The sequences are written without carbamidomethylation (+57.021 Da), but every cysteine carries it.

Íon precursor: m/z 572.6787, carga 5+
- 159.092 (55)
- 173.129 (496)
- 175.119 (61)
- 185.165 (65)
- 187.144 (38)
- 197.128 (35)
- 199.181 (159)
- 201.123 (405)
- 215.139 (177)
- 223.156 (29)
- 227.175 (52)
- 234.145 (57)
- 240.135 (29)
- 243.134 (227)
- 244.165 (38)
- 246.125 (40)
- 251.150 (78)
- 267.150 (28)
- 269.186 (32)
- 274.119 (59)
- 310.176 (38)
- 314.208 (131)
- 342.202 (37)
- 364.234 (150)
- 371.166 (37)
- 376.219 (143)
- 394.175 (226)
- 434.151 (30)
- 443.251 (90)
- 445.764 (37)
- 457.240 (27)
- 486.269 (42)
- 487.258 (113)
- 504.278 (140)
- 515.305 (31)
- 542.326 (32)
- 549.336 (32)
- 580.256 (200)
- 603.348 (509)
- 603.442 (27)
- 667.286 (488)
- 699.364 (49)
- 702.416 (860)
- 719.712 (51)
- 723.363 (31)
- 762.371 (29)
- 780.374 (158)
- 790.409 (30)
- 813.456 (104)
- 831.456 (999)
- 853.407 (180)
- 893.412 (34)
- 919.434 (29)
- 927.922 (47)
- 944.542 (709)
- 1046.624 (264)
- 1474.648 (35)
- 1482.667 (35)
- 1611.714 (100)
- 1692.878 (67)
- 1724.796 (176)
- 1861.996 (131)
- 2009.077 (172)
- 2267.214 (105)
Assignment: IIHLSHEDNKDKDYELEISWCSK
How sure: 90%
Mass error: +0.9 ppm
Share of listed intensity explained: 18%
Backbone bonds with an ion: 8 of 22
Protein: Proteasome subunit alpha type (PRE10, A0A1D8PQW1)
Protein positions: 198-220
Neutral mass: 2858.357 Da
Peaks accounted for:
- 159.092 (55) <Imm-W>
- 173.129 (496) <?>
- 175.119 (61) <?>
- 185.165 (65) <?>
- 187.144 (38) <?>
- 197.128 (35) <?>
- 199.181 (159) <a(2)>
- 201.123 (405) <?>
- 215.139 (177) <?>
- 223.156 (29) <?>
- 227.175 (52) <b(2)>
- 234.145 (57) <y(2)>
- 240.135 (29) <?>
- 243.134 (227) <?>
- 244.165 (38) <?>
- 246.125 (40) <?>
- 251.150 (78) <?>
- 267.150 (28) <?>
- 269.186 (32) <?>
- 274.119 (59) <?>
- 310.176 (38) <?>
- 314.208 (131) <?>
- 342.202 (37) <b(6)-H2O^2>
- 364.234 (150) <b(3)>
- 371.166 (37) <?>
- 376.219 (143) <?>
- 394.175 (226) <y(3)>
- 434.151 (30) <?>
- 443.251 (90) <?>
- 445.764 (37) <?>
- 457.240 (27) <?>
- 486.269 (42) <?>
- 487.258 (113) <?>
- 504.278 (140) <?>
- 515.305 (31) <?>
- 542.326 (32) <?>
- 549.336 (32) <?>
- 580.256 (200) <y(4)>
- 603.348 (509) <?>
- 603.442 (27) <?>
- 667.286 (488) <y(5)>
- 699.364 (49) <?>
- 702.416 (860) <?>
- 719.712 (51) <?>
- 723.363 (31) <?>
- 762.371 (29) <?>
- 780.374 (158) <y(6)>
- 790.409 (30) <?>
- 813.456 (104) <?>
- 831.456 (999) <?>
- 853.407 (180) <?>
- 893.412 (34) <?>
- 919.434 (29) <b(15)^2>
- 927.922 (47) <?>
- 944.542 (709) <?>
- 1046.624 (264) <?>
- 1474.648 (35) <?>
- 1482.667 (35) <?>
- 1611.714 (100) <?>
- 1692.878 (67) <?>
- 1724.796 (176) <?>
- 1861.996 (131) <?>
- 2009.077 (172) <?>
- 2267.214 (105) <?>

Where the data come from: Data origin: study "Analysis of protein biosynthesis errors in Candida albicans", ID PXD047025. The sample originates from Candida albicans. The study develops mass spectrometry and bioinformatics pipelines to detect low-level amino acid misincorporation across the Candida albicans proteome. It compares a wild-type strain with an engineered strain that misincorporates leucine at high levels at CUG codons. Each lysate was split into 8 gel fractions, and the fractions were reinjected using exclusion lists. Sample details: strain: T0; genotype: wild type; material: cells; medium: YPD; time: exponential phase (OD 1.0-1.5). Proteolysis was carried out with trypsin. The mass spectrometer used for acquisition was Q Exactive.